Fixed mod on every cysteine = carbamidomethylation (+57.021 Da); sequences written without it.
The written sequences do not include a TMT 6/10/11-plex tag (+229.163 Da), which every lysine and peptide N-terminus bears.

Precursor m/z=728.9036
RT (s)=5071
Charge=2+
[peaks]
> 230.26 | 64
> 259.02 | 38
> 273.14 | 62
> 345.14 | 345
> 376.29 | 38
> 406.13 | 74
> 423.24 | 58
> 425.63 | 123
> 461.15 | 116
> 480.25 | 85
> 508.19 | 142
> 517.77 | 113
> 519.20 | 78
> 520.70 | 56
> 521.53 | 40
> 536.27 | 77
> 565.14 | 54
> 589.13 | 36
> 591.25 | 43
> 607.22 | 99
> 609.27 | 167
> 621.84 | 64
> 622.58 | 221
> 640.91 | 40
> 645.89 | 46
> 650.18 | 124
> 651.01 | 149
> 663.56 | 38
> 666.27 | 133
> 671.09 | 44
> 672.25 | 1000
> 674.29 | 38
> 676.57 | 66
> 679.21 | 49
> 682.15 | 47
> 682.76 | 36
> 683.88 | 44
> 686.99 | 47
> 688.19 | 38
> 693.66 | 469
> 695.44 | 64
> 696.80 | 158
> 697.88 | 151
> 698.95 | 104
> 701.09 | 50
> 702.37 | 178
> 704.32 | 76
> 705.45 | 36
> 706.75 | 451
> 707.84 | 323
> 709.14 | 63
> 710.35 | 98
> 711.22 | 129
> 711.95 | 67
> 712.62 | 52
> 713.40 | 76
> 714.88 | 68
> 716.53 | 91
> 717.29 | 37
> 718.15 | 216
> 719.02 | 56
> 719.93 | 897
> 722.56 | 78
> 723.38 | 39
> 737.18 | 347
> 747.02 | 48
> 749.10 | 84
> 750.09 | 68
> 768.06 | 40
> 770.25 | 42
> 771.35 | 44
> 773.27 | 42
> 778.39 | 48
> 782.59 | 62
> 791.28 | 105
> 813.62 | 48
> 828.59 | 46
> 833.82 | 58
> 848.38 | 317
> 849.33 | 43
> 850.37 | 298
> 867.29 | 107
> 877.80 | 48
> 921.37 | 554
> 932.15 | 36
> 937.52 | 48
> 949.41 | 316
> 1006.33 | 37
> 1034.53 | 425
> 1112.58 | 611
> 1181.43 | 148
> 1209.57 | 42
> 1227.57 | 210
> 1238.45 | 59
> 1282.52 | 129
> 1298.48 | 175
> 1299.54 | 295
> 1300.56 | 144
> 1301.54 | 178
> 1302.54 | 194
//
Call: DYTGALALFTR [0.99]
Elemental formula: C64[13C]4H106N15[15N]O19 | Theoretical neutral mass: 1455.7925 Da | Mass error: +0.1 ppm | Intensity explained: 42% | Bond coverage: 10 of 10 | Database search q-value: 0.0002
Labelled peaks: 423.24 y_3; 536.27 y_4; 607.22 y_5; 791.28 y_7; 848.38 y_8; 949.41 y_9; 1112.58 y_10; 345.14 b_1; 508.19 b_2; 609.27 b_3; 666.27 b_4; 737.18 b_5; 850.37 b_6; 921.37 b_7; 1034.53 b_8; 1181.43 b_9; 1282.52 b_10; 259.02 y_2-17; 406.13 y_3-17; 519.20 y_4-17; 702.37 y_6-18; 591.25 b_3-18; 480.25 a_2; 719.93 prec-18^2; 849.33 y_8 isotope

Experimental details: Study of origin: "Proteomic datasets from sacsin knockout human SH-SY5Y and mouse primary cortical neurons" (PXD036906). The origin of the sample is Mus musculus. Protease: trypsin. Fragmentation used: CID. The fragment scans are low resolution (about ±0.5 m/z).